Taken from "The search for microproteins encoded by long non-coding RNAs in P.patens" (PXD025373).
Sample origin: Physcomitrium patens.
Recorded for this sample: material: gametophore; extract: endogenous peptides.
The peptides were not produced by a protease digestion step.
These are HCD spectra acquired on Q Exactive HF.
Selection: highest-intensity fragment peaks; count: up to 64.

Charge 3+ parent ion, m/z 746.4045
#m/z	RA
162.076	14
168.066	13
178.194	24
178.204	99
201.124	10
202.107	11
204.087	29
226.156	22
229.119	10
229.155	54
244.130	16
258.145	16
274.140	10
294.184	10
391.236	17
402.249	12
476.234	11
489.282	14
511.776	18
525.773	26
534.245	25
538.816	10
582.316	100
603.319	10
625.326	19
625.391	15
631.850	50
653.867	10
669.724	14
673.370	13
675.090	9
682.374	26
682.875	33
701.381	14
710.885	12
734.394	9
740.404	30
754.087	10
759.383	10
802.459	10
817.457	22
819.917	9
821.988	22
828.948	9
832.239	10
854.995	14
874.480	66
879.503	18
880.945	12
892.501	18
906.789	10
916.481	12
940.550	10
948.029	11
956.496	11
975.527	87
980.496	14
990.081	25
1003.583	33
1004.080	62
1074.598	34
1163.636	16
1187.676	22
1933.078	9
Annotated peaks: 817.457 (y9) | 874.480 (y10 +G) | 975.527 (y11 +T) | 1074.598 (y12 +V) | 1187.676 (y13 +L) | 821.988 (y17^2) | 879.503 (y18^2 +D) | 948.029 (y19^2 +H) | 476.234 (b9^2) | 525.773 (b10^2 +V) | 582.316 (b11^2 +L) | 631.850 (b12^2 +V) | 682.374 (b13^2 +T) | 710.885 (b14^2 +G) | 673.370 (b13-H2O^2) | 258.145 (a3) | 740.404 (precursor-H2O^3) | 201.124 (internal TV) | 244.130 (internal SVG) | 682.875 (b13^2 M+1)
Shortlist:
- [+42.0106]-GSVGHDVRTVLVTGAGGRTGSLV	probable, 90%
Modified residues: acetylation on the N-terminus
Elemental formula: C94H161N31O32
Bond coverage: 9 of 22
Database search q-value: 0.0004
Protein: NAD(P)-binding domain-containing protein (LOC112292471, A9TK47)
Residues: 2-24
Taxon: Physcomitrium patens
Measured neutral mass: 2236.192 Da